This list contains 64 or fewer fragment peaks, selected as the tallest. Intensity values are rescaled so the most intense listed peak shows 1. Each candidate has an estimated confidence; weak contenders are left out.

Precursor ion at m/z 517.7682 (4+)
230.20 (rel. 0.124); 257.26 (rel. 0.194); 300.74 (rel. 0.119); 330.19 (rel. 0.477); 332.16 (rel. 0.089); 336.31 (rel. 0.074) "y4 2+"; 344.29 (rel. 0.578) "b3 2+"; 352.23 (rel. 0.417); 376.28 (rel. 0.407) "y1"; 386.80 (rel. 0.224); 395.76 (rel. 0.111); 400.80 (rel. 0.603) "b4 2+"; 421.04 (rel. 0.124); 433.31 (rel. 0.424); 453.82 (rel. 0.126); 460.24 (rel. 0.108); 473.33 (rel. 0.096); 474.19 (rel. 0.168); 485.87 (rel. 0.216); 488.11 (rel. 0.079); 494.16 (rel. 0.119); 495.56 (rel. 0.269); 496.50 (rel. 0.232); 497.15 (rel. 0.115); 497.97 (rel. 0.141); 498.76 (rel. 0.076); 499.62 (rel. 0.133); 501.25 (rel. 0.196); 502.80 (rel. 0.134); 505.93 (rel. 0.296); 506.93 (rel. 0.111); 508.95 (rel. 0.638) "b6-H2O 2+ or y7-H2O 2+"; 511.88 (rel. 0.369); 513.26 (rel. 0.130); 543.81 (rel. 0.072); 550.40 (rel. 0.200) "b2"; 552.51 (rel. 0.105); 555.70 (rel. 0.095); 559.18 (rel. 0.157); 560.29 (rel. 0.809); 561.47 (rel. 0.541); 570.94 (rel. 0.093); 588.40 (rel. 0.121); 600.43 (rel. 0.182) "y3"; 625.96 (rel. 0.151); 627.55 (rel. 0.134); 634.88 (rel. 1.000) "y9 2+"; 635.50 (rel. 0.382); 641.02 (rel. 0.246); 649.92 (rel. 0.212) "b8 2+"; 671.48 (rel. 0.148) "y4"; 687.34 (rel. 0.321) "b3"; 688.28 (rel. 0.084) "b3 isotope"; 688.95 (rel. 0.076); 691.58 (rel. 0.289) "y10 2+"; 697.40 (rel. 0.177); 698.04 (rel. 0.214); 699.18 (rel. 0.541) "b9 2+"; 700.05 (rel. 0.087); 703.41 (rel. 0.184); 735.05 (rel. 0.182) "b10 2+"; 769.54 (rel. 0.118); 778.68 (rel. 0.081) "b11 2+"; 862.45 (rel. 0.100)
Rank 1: (tmt)-C(cam)C(cam)HLFSTYVASHK(tmt) (secure, 99%)
Formula: C86[13C]8H144N22[15N]2O24S2 | Theoretical neutral mass: 2067.0436 Da | Error: +0.1 ppm | Explained intensity: 37% | Backbone bonds with an ion: 8 of 12 | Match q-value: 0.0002 | Taxon: Homo sapiens | Observed mass: 2067.044 Da

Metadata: The material is from Homo sapiens. The sample: run type: fraction series; strain: Jurkat; material: cells; health: T-cell acute lymphoblastic leukemia cell line; time: 4 hours; tmt channels: vehicle (DMSO) x3, ALV1 1 µM, ALV2 1 µM; fraction: 18. Digestion of the proteins employed trypsin. Setup: Orbitrap Fusion Lumos, CID. Fragment m/z values are accurate only to about 0.5.